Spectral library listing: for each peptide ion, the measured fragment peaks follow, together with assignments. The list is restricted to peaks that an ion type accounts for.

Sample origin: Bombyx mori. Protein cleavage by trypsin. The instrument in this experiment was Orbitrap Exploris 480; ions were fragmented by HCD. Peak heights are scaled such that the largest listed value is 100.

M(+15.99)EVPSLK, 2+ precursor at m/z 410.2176
	(86.0966 : 97) "imm L/I"
	(102.0550 : 8) "imm E"
	(104.0530 : 4) "imm M"
	(129.1025 : 45) "y1-H2O"
	(130.0866 : 35) "y1-NH3"
	(147.1131 : 49) "y1"
	(213.0865 : 7) "b2-CH4SO"
	(222.6454 : 5) "y4++"
	(249.0906 : 17) "a2"
	(259.0750 : 8) "b2-H2O"
	(260.1971 : 15) "y2"
	(272.1782 : 3) "y5++"
	(277.0857 : 26) "b2"
	(280.1662 : 12) "PSL-H2O internal"
	(284.1609 : 34) "VPS internal"
	(298.1779 : 9) "PSL internal"
	(312.1565 : 30) "b3-CH4SO"
	(347.2301 : 15) "y3"
	(358.1458 : 3) "b3-H2O"
	(376.1530 : 16) "b3"
	(378.2195 : 54) "precursor-CH4SO++"
	(426.2759 : 9) "y4-H2O"
	(444.2840 : 100) "y4"
	(496.2449 : 8) "b5-CH4SO"
	(525.3423 : 4) "y5-H2O"
	(543.3505 : 24) "y5"
	(654.3832 : 8) "y6-H2O"
	(672.3942 : 7) "y6"
Assignment confidence: high

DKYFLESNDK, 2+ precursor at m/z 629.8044
	(136.0761 : 38) "imm Y"
	(147.1132 : 100) "y1"
	(226.1193 : 64) "b2-H2O"
	(244.1300 : 45) "b2"
	(262.1395 : 14) "y2"
	(288.1198 : 39) "y5-NH3++"
	(376.1848 : 12) "y3"
	(379.2012 : 7) "a3"
	(389.1832 : 18) "b3-H2O"
	(407.1938 : 30) "b3"
	(463.2161 : 41) "y4"
	(554.2663 : 8) "b4"
	(572.2902 : 8) "y9++"
	(574.2435 : 8) "y5-H2O"
	(592.2599 : 28) "y5"
	(705.3434 : 46) "y6"
	(852.4117 : 73) "y7"
	(1015.4758 : 73) "y8"
Assignment confidence: high

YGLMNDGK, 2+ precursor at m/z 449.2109
	(104.0533 : 6) "imm M"
	(129.1025 : 21) "y1-H2O"
	(130.0865 : 5) "y1-NH3"
	(136.0760 : 100) "imm Y"
	(143.1178 : 4) "GL-CO internal"
	(147.1133 : 10) "y1"
	(171.1134 : 2) "GL internal"
	(186.1243 : 8) "y2-H2O"
	(187.1082 : 2) "y2-NH3"
	(193.0976 : 7) "a2"
	(204.1348 : 41) "y2"
	(217.1376 : 2) "LM-CO internal"
	(221.0928 : 12) "b2"
	(230.0771 : 2) "ND internal"
	(245.1323 : 1) "LM internal"
	(246.0912 : 3) "MN internal"
	(301.1518 : 1) "y3-H2O"
	(302.1521 : 1) "GLM internal"
	(319.1628 : 8) "y3"
	(334.1774 : 2) "b3"
	(339.1664 : 17) "y6++"
	(361.1202 : 4) "MND internal"
	(416.1805 : 3) "y4-NH3"
	(433.2050 : 13) "y4"
	(547.2189 : 2) "y5-NH3"
	(564.2466 : 19) "y5"
	(677.3303 : 8) "y6"
	(717.3273 : 2) "y7-NH3"
	(734.3519 : 26) "y7"
Assignment confidence: high